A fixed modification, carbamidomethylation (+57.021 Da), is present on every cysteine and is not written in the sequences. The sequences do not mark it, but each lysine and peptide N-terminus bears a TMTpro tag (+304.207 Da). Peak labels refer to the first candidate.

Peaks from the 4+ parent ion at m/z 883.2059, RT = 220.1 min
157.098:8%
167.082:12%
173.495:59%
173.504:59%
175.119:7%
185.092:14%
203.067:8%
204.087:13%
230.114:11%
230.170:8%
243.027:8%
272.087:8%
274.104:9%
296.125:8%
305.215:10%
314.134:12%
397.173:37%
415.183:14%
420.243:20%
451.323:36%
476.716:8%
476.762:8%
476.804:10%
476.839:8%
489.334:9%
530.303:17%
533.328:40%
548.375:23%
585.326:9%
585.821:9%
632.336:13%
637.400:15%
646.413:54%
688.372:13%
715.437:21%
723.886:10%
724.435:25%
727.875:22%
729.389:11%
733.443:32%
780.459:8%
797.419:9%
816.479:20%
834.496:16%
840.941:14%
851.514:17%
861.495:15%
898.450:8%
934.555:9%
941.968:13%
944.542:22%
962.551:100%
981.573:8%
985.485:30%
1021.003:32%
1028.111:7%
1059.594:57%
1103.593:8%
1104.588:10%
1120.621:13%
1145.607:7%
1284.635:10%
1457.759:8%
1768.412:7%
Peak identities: int(PS-CO) 157.10 | int(PS-H2O) 167.08 | int(PS) 185.09 | int(SD) 203.07 | int(TQ) 230.11 | int(PSE-H2O) 296.13 | intact tag 305.22 | int(PSE) 314.13 | int(PSET) 415.18 | b(1) 420.24 | y(1) 451.32 | y(6)(2+) 530.30 | b(2) 533.33 | y(7)-H2O(2+) 585.33 | y(7)-NH3(2+) 585.82 | y(2) 637.40 | b(3) 646.41 | y(9)(2+) 688.37 | b(4)-H2O 715.44 | y(10)(2+) 723.89 | y(3) 724.44 | b(4) 733.44 | y(11)(2+) 797.42 | b(5)-H2O 816.48 | b(5) 834.50 | y(12)(2+) 840.94 | y(4) 861.50 | y(13)(2+) 898.45 | a(6) 934.56 | y(14)(2+) 941.97 | b(6)-H2O 944.54 | b(6) 962.55 | y(15)(2+) 985.49 | y(16)(2+) 1021.00 | b(7) 1059.59 | y(21)(2+) 1284.64
ID: DLLSTQPSETLASSDSFASTQPTHSWK
Conf.: 0.99
Lower-ranked matches: none close
Formula: C142[13C]14H243N35[15N]4O53; Intensity explained: 65%; Backbone bonds with an ion: 20 of 26; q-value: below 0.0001; Observed mass: 3528.794 Da

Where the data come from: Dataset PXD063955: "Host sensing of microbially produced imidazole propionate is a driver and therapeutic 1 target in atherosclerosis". This sample is of Mus musculus origin. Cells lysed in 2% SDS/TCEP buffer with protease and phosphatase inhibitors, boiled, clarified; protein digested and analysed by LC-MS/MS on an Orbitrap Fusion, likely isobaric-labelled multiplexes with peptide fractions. Proteins were proteolysed with trypsin. Data were collected with HCD fragmentation on Orbitrap Fusion.